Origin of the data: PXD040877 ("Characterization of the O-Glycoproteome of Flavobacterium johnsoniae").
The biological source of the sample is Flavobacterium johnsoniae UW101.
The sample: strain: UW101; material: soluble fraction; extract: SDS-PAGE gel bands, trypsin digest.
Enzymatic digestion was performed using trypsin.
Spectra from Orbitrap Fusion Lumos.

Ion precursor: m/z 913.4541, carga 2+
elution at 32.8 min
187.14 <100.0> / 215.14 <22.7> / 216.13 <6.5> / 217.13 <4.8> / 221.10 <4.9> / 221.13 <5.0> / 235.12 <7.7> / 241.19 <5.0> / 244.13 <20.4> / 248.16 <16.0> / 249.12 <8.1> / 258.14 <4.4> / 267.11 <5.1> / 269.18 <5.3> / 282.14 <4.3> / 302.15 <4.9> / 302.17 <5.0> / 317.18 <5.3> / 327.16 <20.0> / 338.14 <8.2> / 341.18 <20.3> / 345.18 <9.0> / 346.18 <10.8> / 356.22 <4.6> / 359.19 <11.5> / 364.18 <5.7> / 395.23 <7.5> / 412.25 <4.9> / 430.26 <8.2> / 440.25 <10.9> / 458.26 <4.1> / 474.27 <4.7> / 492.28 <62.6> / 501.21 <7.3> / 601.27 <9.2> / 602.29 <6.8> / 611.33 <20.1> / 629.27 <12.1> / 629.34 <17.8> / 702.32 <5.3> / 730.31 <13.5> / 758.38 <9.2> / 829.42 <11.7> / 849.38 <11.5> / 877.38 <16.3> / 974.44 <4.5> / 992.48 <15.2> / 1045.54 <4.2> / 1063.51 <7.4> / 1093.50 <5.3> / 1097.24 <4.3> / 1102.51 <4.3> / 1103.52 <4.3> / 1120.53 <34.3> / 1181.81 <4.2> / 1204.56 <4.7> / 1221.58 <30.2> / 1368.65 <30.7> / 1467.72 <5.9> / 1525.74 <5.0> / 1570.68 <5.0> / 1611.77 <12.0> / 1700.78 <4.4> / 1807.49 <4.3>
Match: TISGVFTGAYAEHPFTK, 99%
Calculated mass: 1824.9046 Da; Species: Flavobacterium johnsoniae; Observed mass: 1824.894 Da; Order not shown by the fragments: T1-I2, T16-K17
Ions assigned:
187.14: a2
492.28: y4
1120.53: y10
1368.65: y12
1221.58: y11
215.14: b2
244.13: SGV internal
341.18: b4-H2O
611.33: y5-H2O
629.34: y5
248.16: y2
992.48: y8
1611.77: y15
829.42: y7
359.19: b4
440.25: b5-H2O
346.18: PFT internal
758.38: y6
430.26: a5
338.14: AEH internal
249.12: FT internal
235.12: HP internal
395.23: y3
1063.51: y9
501.21: YAEH internal
602.29: y11-H2O^2
1467.72: y13
267.11: EH internal
302.17: b3
221.13: FT-CO internal
1204.56: y11-NH3
474.27: y4-H2O
258.14: ISG internal
1103.52: y10-NH3
458.26: b5